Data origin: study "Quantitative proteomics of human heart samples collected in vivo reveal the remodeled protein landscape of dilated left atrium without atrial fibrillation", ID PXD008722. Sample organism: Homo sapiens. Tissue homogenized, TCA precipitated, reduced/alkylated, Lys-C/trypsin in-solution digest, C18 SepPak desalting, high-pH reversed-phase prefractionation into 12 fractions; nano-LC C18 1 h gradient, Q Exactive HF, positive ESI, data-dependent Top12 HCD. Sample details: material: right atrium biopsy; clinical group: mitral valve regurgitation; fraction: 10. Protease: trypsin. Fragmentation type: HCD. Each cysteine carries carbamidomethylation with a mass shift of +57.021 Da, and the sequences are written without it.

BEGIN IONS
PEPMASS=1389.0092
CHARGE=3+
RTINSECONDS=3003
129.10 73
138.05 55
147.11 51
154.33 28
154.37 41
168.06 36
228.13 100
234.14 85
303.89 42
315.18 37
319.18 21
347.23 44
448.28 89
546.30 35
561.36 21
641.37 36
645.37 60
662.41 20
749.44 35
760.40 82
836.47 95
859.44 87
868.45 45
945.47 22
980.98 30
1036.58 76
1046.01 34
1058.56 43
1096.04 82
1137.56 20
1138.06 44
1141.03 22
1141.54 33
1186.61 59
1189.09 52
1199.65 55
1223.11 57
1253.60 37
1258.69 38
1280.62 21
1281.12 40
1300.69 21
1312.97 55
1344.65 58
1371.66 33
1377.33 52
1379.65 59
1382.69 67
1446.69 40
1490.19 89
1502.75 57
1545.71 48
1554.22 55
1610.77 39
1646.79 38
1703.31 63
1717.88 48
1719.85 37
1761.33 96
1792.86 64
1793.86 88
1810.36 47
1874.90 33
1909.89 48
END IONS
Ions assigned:
y(1)-18 129.10
y(1) 147.11
b(2) 228.13
y(2) 234.14
int(W[+3.9949]K) 319.18
y(3) 347.23
y(4) 448.28
b(4) 546.30
y(5) 561.36
b(5) 645.37
y(6) 662.41
y(7) 749.44
b(6) 760.40
y(8) 836.47
y(16)^2+ 859.44
b(8) 945.47
y(18)^2+ 980.98
y(10) 1036.58
b(9) 1058.56
y(20)^2+ 1096.04
b(10) 1186.61
y(22)^2+ 1189.09
y(11) 1199.65
y(23)^2+ 1253.60
y(12) 1300.69
y(27)^2+ 1446.69
y(28)^2+ 1490.19
y(14) 1502.75
y(29)-17^2+ 1545.71
y(29)^2+ 1554.22
y(30)^2+ 1610.77
y(32)^2+ 1703.31
y(16) 1717.88
y(34)^2+ 1810.36
b(35)^2+ 1909.89
Suggested sequence: VQW[+3.9949]KVDNALQSGNSQESVTEQDSKDSTYSLSSTLTLSK
Estimated confidence: 65%
Neutral mass: 4164.006 Da